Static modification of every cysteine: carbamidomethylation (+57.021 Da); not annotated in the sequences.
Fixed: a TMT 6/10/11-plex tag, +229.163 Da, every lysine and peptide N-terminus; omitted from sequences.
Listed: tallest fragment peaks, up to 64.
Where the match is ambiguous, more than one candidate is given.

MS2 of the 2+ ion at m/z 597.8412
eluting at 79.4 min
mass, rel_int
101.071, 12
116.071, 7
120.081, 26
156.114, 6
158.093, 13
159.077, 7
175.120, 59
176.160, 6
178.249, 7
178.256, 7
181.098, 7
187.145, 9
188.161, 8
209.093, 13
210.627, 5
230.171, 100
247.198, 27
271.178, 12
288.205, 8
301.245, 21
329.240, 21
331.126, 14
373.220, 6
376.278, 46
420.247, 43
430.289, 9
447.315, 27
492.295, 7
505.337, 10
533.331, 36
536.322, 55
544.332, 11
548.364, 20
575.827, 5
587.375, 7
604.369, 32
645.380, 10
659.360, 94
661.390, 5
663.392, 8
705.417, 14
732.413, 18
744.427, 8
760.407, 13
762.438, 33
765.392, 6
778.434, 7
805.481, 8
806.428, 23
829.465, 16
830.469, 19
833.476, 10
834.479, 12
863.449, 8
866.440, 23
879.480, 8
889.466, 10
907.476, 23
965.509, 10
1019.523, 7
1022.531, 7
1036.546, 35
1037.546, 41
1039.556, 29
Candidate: VTNDFTLR
Confidence in the match: very high, 99%
Modified residues: only the fixed ones | Calculated mass: 1193.6607 Da | Precursor error: +6.0 ppm | Bonds covered: 7 of 7 | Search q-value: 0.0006 | Protein match: DNA mismatch repair protein MutS domain protein (Dhaf_3595, B8FQS5) | Residues: 417-424 | Taxon: Desulfitobacterium hafniense | Order not shown by the fragments: none
Peak labels:
ion	m/z
y1	175.120
y2	288.205
y4	536.322
y6	765.392
y7	866.440
b1	329.240
b2	430.289
b3	544.332
b4	659.360
b5	806.428
b6	907.476
y1-NH3	158.093
y2-NH3	271.178
b6-H2O	889.466
a1	301.245
a5	778.434
a6	879.480
int(TND)	331.126
imm(F)	120.081
tag ion	230.171

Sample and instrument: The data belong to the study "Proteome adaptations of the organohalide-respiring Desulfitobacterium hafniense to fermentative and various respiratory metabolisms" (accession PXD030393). Organism of origin: Desulfitobacterium hafniense DCB-2. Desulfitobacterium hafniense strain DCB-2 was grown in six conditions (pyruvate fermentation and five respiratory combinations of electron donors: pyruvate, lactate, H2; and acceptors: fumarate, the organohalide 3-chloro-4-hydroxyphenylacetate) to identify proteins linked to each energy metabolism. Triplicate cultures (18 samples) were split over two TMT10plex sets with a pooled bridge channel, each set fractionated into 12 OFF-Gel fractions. Experimental condition: strain: DCB-2; material: cells; extract: OFF-Gel peptide fraction; fraction: 06. The protease here was trypsin. Run on Orbitrap Fusion Lumos, fragmented with HCD.